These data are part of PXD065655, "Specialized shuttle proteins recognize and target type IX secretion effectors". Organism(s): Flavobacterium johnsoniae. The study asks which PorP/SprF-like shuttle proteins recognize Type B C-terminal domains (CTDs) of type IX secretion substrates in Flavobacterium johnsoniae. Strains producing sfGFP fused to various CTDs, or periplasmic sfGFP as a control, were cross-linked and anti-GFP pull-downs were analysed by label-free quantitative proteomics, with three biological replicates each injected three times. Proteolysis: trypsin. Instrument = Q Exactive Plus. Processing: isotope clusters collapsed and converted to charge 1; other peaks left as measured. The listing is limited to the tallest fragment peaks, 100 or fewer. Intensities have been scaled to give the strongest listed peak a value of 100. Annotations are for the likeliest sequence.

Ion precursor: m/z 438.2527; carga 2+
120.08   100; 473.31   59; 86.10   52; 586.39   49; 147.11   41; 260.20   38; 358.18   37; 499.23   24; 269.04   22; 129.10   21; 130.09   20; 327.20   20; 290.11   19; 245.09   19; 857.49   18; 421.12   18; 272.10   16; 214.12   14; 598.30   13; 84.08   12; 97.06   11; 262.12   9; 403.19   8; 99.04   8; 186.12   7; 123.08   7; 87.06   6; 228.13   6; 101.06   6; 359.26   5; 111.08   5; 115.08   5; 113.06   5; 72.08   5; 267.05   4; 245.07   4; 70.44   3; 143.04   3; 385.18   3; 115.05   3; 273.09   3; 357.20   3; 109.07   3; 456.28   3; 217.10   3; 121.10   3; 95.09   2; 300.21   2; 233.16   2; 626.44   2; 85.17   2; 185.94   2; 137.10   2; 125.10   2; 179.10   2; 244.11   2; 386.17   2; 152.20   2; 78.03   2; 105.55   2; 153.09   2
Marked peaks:
- 147.11: y1 +K
- 260.20: y2 +L
- 359.26: y3 +V
- 473.31: y4 +N
- 586.39: y5 +I
- 143.04: b1 +[Formyl]-N
- 290.11: b2 +F
- 403.19: b3 +I
- 129.10: y1-H2O
- 130.09: y1-NH3
- 456.28: y4-NH3
- 272.10: b2-H2O
- 273.09: b2-NH3
- 385.18: b3-H2O
- 386.17: b3-NH3
- 499.23: b4-H2O
- 598.30: b5-H2O
- 115.05: a1
- 262.12: a2
- 186.12: NV-CO internal
- 214.12: NV internal
- 228.13: IN internal
- 327.20: INV internal
- 72.08: imm. V
- 84.08: imm. K-NH3
- 86.10: imm. L/I
- 87.06: imm. N
- 120.08: imm. F
Interpretation: [Formyl]-NFINVLK
Match confidence: 0.70
Other candidates: other (prob. 0.30)
Precursor neutral mass: 874.491 Da